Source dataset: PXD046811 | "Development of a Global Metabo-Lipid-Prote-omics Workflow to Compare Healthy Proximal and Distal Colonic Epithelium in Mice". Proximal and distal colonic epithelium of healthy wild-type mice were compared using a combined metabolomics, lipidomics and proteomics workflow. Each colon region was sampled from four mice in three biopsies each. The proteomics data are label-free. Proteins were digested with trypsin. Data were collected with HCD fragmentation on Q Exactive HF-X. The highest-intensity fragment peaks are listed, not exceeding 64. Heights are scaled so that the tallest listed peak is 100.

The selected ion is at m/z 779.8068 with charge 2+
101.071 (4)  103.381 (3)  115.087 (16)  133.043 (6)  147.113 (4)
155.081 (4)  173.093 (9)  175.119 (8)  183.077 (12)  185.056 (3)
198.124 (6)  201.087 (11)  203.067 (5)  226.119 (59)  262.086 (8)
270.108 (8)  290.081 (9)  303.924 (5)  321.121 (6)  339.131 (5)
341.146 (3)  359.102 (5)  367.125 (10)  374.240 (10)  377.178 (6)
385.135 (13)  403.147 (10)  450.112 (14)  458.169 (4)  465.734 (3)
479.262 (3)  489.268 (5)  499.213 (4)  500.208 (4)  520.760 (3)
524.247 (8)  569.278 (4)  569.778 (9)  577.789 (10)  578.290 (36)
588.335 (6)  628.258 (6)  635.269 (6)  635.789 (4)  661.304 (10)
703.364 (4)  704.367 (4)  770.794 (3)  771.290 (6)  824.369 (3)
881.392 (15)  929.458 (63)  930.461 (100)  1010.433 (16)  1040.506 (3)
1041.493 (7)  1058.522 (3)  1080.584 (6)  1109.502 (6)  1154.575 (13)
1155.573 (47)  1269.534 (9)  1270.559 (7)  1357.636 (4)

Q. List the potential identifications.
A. C[Carbamidomethyl]EC[Carbamidomethyl]VEGYHFSDR - 99%

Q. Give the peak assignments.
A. 133.04 a1 | 175.12 y1 | 262.09 a2 | 290.08 b2 | 377.18 y3 | 450.11 b3 | 524.25 y4 | 635.27 y10^2+ | 661.30 y5 | 770.79 p-18^2+ | 771.29 p-17^2+ | 824.37 y6 | 881.39 y7 | 1010.43 y8 | 1109.50 y9 | 1269.53 y10

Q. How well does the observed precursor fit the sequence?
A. Theory gives m/z 779.8061; the error is then +0.9 ppm.

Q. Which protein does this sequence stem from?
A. Nidogen-1 (Nid1, P10493), residues 734 to 745.

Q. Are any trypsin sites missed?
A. No missed sites.

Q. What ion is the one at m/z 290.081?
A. m/z 290.081 represents b2, namely the first 2 residues (CE), charge 1+.